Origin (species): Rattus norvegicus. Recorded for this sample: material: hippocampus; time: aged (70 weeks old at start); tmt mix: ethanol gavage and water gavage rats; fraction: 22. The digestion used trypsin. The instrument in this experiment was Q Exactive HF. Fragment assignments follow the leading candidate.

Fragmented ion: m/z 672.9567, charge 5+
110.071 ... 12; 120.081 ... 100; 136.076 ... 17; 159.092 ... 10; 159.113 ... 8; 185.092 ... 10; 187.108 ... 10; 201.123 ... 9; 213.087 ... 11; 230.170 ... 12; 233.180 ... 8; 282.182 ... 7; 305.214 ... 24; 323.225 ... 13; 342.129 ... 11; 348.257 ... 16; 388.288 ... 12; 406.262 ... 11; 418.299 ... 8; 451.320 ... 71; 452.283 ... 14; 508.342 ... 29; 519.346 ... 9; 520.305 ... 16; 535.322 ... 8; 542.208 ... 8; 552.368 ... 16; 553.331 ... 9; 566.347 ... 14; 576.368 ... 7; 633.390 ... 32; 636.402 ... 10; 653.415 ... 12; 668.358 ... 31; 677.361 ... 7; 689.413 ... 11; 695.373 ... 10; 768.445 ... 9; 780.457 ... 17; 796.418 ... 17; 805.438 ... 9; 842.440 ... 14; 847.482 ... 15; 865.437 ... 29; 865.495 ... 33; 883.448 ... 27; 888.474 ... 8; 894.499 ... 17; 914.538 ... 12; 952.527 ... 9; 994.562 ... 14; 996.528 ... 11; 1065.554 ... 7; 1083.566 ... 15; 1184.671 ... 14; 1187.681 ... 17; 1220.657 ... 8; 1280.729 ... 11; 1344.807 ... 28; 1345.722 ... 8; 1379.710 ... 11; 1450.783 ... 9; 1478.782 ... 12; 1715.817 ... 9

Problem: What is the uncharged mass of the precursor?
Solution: Applying (m/z − 1.00728) × 5 yields 3359.747 Da.

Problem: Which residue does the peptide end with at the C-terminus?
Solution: That is lysine (K).

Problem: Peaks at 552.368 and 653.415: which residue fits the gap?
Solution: The observed gap, 101.047, agrees with the residue mass of threonine (T), 101.048.

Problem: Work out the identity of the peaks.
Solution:
y1 +K[+304.2071]	451.320
y2 +T	552.368
y3 +T	653.415
y4 +D	768.445
y5 +P	865.495
y6 +S	952.527
b1 +[+304.2071]-F	452.283
b2 +T	553.331
b3 +D	668.358
b4 +Q	796.418
b5 +S	883.448
b6 +L	996.528
b7 +S	1083.566
y5-18	847.482
b2-18	535.322
b5-18	865.437
b7-18	1065.554
SV-28 internal	159.113
SP internal	185.092
SV internal	187.108
SL internal	201.123
PD internal	213.087
PED internal	342.129
PEDAE internal	542.208
imm. F	120.081
tag ion	305.214

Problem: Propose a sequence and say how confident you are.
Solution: [+304.2071]-FTDQSLSPEDAESLSVLSVVSPDTTK[+304.2071] (99%)

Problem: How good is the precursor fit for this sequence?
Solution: With a calculated m/z of 672.9569, the error comes to -0.3 ppm.

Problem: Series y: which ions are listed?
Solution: y1, y2, y3, y4, y5 and y6.